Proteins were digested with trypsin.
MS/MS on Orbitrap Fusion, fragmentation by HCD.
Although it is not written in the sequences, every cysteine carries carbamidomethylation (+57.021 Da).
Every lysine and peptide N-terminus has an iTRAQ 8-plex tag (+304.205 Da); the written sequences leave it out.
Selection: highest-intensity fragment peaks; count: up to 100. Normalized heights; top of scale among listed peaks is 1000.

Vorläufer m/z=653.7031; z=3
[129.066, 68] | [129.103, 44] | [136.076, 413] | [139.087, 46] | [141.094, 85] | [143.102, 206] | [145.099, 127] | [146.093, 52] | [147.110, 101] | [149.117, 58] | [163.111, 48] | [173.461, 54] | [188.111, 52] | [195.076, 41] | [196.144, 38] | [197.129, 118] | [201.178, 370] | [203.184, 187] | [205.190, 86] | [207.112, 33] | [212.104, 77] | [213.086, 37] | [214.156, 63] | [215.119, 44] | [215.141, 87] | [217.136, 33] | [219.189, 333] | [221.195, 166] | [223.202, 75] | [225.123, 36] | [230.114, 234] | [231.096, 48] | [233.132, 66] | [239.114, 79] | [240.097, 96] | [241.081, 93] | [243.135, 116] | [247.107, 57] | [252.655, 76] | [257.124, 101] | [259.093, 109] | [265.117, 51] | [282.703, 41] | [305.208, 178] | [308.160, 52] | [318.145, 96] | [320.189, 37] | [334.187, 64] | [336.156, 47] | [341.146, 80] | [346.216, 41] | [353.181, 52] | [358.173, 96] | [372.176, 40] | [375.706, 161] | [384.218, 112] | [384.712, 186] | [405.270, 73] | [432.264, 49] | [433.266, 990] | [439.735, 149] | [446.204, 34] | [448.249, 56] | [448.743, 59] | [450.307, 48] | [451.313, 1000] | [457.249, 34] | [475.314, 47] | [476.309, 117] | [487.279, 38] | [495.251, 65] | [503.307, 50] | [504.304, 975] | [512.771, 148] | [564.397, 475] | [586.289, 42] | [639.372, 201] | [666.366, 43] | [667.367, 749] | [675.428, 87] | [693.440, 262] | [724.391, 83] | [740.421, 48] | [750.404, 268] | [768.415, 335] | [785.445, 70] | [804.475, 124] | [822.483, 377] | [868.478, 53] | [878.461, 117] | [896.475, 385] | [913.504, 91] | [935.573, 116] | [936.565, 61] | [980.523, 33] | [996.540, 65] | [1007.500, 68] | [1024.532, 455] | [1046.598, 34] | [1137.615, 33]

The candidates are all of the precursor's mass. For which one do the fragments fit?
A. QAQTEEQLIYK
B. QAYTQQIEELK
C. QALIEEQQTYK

The answer is B, QAYTQQIEELK.

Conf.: confident
Marked peaks:
imm. Y 136.076
internal-TQ-H2O 212.104
internal-IE-H2O 225.123
internal-TQ 230.114
internal-EE-CO 231.096
internal-EE-H2O 241.081
internal-IE 243.135
internal-YT-H2O 247.107
internal-QQ 257.124
internal-EE 259.093
internal-YT 265.117
y2^2 282.703
internal-AYT-H2O 318.145
internal-AYT 336.156
internal-TQQ 358.173
internal-IEE 372.176
a1 405.270
b1 433.266
y1 451.313
a2 476.309
b2-NH3 487.279
b2 504.304
y2 564.397
a3 639.372
b3 667.367
y3-H2O 675.428
y3 693.440
a4 740.421
b4-H2O 750.404
b4 768.415
y4-H2O 804.475
y4 822.483
a5 868.478
b5-H2O 878.461
b5 896.475
y5 935.573
a6 996.540
b6-NH3 1007.500
b6 1024.532
y6-NH3 1046.598
b7 1137.615